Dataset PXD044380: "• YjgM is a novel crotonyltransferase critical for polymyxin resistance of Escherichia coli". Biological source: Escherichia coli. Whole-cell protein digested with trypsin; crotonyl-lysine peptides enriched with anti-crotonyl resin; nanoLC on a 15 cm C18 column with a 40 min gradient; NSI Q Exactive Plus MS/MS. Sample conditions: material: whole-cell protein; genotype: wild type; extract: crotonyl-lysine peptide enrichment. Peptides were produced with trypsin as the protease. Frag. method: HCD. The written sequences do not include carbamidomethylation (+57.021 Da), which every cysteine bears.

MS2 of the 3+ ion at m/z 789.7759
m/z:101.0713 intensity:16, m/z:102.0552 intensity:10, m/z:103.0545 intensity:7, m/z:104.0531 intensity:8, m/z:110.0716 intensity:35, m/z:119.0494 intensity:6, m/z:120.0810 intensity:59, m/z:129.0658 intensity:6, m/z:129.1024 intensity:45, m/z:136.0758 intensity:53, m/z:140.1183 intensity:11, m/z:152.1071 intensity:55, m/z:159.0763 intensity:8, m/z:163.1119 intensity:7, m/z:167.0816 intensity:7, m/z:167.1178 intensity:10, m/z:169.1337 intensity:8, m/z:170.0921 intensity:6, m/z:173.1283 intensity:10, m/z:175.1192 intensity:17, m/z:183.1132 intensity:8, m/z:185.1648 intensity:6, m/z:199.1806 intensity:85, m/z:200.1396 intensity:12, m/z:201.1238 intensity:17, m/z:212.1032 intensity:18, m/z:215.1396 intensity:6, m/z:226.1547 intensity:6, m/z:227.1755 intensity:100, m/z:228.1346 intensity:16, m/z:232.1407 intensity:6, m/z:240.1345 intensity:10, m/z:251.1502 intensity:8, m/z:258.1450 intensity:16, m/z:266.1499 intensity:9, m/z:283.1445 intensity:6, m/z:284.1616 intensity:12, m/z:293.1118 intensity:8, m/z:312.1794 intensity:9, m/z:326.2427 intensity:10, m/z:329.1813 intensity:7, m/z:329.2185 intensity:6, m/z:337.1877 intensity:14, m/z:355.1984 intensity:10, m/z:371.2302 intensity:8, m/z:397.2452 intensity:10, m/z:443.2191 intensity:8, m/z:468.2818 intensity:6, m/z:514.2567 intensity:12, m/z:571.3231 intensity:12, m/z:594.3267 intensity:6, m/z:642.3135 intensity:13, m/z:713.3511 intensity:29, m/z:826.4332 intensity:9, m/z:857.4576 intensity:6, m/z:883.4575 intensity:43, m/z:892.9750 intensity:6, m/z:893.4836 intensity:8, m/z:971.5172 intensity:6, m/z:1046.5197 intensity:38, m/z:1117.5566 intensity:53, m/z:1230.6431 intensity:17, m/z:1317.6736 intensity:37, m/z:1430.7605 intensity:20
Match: ILVTGVASK[+68.0262]LSIAYGIAQAMHR (99%)
Modifications: crotonylation on K9
Elemental formula: C107H179N29O29S
Precursor error: -3.6 ppm
Explained intensity: 70%
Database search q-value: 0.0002
Protein match: Enoyl-[acyl-carrier-protein] reductase [NADH] FabI (fabI, P0AEK5)
Position in protein: 9-30
Taxon: Escherichia coli
Measured neutral mass: 2366.306 Da
Order not shown by the fragments: T4-V6, S8-K9
Ion assignments:
m/z 175.1192: y1
m/z 312.1794: y2
m/z 443.2191: y3
m/z 514.2567: y4
m/z 642.3135: y5
m/z 713.3511: y6
m/z 826.4332: y7
m/z 883.4575: y8
m/z 1046.5197: y9
m/z 1117.5566: y10
m/z 1230.6431: y11
m/z 1317.6736: y12
m/z 1430.7605: y13
m/z 857.4576: y15²⁺
m/z 892.9750: y16²⁺
m/z 227.1755: b2
m/z 326.2427: b3
m/z 199.1806: a2
m/z 159.0763: int. TG
m/z 173.1283: int. VT-CO
m/z 183.1132: int. VT-H2O
m/z 201.1238: int. VT
m/z 228.1346: int. GVA
m/z 240.1345: int. VTG-H2O
m/z 258.1450: int. VTG
m/z 266.1499: int. SK[+68.0262]-H2O
m/z 284.1616: int. SK[+68.0262]
m/z 329.1813: int. TGVA
m/z 337.1877: int. ASK[+68.0262]-H2O
m/z 355.1984: int. ASK[+68.0262]
m/z 371.2302: int. LVTG
m/z 397.2452: int. SK[+68.0262]L
m/z 468.2818: int. ASK[+68.0262]L
m/z 101.0713: Imm-Q
m/z 104.0531: Imm-M
m/z 110.0716: Imm-H
m/z 136.0758: Imm-Y
m/z 893.4836: y16²⁺ M+1